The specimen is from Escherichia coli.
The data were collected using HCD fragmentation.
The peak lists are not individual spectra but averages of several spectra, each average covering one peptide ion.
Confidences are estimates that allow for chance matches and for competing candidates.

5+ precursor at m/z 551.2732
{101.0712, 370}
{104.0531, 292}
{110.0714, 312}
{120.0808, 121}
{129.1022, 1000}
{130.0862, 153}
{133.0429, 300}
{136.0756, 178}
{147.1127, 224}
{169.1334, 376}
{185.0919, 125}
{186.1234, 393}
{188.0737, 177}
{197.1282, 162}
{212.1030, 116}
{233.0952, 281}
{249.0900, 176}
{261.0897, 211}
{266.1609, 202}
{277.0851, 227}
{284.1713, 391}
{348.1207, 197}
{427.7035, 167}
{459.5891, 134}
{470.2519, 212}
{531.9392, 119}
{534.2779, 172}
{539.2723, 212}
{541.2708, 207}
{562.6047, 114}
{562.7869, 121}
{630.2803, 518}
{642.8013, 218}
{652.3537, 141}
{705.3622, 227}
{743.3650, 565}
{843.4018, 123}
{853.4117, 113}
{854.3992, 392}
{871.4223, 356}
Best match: M[+15.9949]EAAGKPTN[+0.9840]KPNLVC[+57.0215]GPVQIC[+57.0215]WHK
Reliability: 70%
Competing matches: M[+15.9949]EAAGKPTNKPN[+0.9840]LVC[+57.0215]GPVQIC[+57.0215]WHK (30%)
Positional isomers that this scan does not fully resolve.
Peaks accounted for, assuming the first:
101.0712 → immonium Q
104.0531 → immonium M
110.0714 → immonium H
129.1022 → y1-H2O
130.0862 → y1-NH3
133.0429 → immonium C(cam)
147.1127 → y1
169.1334 → internal-PV-CO
186.1234 → internal-GK
197.1282 → internal-PV
212.1030 → internal-PN
249.0900 → a2
266.1609 → y2-H2O
277.0851 → b2
284.1713 → y2
348.1207 → b3
427.7035 → y6-NH3++
470.2519 → y3
534.2779 → y8++
562.6047 → b16+++
562.7869 → y9++
630.2803 → y4
642.8013 → y10++
743.3650 → y5
843.4018 → b16++
853.4117 → b9-CH4SO
871.4223 → y6